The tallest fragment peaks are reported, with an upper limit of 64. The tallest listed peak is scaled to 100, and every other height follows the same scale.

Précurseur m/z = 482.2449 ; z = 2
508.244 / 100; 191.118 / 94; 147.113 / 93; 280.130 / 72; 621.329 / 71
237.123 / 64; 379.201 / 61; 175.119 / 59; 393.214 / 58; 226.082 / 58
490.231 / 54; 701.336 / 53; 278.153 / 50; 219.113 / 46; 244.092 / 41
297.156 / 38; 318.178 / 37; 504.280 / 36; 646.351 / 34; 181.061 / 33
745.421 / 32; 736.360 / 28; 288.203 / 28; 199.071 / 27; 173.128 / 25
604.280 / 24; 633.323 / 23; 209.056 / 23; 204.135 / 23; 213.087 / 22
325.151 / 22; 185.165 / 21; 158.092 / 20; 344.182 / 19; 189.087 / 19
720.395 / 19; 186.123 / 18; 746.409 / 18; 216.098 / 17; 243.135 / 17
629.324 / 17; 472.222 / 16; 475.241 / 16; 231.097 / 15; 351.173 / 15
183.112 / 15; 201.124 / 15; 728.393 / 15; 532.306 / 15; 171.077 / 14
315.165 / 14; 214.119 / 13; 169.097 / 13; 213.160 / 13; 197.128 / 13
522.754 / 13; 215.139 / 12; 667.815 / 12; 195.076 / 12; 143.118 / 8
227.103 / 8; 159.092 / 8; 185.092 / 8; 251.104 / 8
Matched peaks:
147.113 → y1
216.098 → a2
226.082 → b2-18
244.092 → b2
278.153 → y2
315.165 → a3
325.151 → b3-18
344.182 → int. IET
379.201 → y3
490.231 → y4-18
508.244 → y4
621.329 → y5
720.395 → y6
Proposed peptide: ENVIETMK [0.99]
Elemental formula: C40H70N10O15S
Precursor mass error: +1.0 ppm
Bond coverage: 6 of 7
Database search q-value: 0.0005
Source protein: Low-density lipoprotein receptor-related protein 2 (LRP2, F6ZGI6)
Location: 4257-4264
Protein's organism: Equus caballus
Neutral mass: 962.475 Da
Order not fixed by the main ion series: E1-N2

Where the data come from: Species: Equus caballus. Peptides were generated by digestion with trypsin. Peptides were fragmented with HCD.